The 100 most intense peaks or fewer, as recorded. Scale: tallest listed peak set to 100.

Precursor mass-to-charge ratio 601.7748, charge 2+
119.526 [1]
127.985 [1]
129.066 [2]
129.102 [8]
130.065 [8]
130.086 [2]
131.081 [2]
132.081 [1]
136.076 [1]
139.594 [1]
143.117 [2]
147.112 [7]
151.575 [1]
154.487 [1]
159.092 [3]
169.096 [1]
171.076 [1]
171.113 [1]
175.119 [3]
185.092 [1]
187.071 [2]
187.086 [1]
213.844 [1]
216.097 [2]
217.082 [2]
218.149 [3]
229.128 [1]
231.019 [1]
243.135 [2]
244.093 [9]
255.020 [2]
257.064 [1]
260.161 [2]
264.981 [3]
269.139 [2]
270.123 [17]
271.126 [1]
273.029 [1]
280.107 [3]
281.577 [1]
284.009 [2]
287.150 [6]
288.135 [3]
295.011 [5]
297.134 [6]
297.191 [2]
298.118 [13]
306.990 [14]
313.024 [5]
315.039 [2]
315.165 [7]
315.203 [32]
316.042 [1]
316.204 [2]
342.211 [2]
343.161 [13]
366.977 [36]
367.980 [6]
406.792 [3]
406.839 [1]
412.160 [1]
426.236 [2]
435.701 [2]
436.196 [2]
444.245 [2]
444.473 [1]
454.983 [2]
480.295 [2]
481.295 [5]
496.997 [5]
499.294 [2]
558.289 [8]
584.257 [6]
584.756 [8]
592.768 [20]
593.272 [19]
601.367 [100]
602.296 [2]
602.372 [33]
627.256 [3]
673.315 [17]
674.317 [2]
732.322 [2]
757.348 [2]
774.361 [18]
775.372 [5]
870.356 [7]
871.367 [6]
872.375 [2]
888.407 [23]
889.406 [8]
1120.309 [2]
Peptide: QWNTDNEPAK (99%)
Modifications: none | Precursor mass error: -1.1 ppm | Protein match: Ephexin-1 (NGEF, Q8N5V2) | Protein's organism: Homo sapiens | Order not shown by the fragments: Q1-W2
Ion assignments:
315.203  y3
888.407  y8
592.768  parent-H2O++
593.272  parent-H2O++ isotope
774.361  y7
673.315  y6
298.118  b2-NH3
244.093  int NE
558.289  y5
889.406  y8 isotope
129.102  y1-H2O
147.112  y1
297.134  b2-H2O
287.150  a2
159.092  Imm-W
627.256  b5-H2O
218.149  y2
436.196  y8-NH3++
426.236  y4-H2O
435.701  y8-H2O++
130.086  y1-NH3
217.082  int TD
674.317  y6 isotope
444.245  y4
316.204  y3 isotope
297.191  y3-H2O
216.097  int NT
412.160  b3-NH3
169.096  int PA

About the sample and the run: Species of origin: Homo sapiens. Fragmentation used: HCD.